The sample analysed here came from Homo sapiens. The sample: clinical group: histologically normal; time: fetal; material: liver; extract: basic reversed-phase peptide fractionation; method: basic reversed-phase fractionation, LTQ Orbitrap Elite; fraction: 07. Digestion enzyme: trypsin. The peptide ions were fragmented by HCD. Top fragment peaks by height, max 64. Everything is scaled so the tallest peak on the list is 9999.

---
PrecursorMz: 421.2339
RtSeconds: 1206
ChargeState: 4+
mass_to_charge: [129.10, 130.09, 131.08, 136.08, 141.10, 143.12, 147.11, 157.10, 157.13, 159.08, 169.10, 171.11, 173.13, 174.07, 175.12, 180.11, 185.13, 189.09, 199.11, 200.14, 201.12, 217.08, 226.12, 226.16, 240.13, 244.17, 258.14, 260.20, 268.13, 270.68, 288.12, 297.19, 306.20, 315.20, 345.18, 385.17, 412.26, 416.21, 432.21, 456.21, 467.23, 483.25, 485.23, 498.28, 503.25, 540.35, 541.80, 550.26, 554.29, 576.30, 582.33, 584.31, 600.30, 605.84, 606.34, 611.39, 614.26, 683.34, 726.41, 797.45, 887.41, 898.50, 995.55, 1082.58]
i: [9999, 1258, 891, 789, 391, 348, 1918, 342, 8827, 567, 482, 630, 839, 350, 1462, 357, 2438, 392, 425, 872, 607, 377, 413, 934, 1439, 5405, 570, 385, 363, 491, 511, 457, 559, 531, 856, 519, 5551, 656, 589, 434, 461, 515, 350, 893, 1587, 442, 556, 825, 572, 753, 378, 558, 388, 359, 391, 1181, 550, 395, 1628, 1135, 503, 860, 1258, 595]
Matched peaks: y1-H2O+ 129.10; y1-NH3+ 130.09; int AS-CO 131.08; int PA-CO 141.10; y1+ 147.11; a2+ 157.13; int AS 159.08; int PA 169.10; int PT-CO 171.11; b2+ 185.13; int SE-CO 189.09; int PT 199.11; int AK 200.14; int SE 217.08; y2-H2O+ 226.16; int EK-H2O 240.13; y2+ 244.17; int EK 258.14; y5++ 270.68; int ASE 288.12; y3-H2O+ 297.19; y6++ 306.20; y3+ 315.20; int SEK 345.18; int PTAD 385.17; y4+ 412.26; int ASEK 416.21; int SEKS 432.21; int PTADA 456.21; y10++ 498.28; y5+ 540.35; y11++ 541.80; b6-H2O+ 582.33; int PTADAK 584.31; y12++ 605.84; y12++ isotope 606.34; y6+ 611.39; y7+ 726.41; y8+ 797.45; y9+ 898.50; y10+ 995.55; y11+ 1082.58
Best hit: ALASEKSPTADAKPAPK, probability 99%
Theoretical neutral mass: 1680.9046 Da
Bonds covered: 13 of 16
Protein match: Ladinin-1 (LAD1, O00515)
Position in protein: 266-282
Species: Homo sapiens
Order not shown by the fragments: A1-L2, A3-E5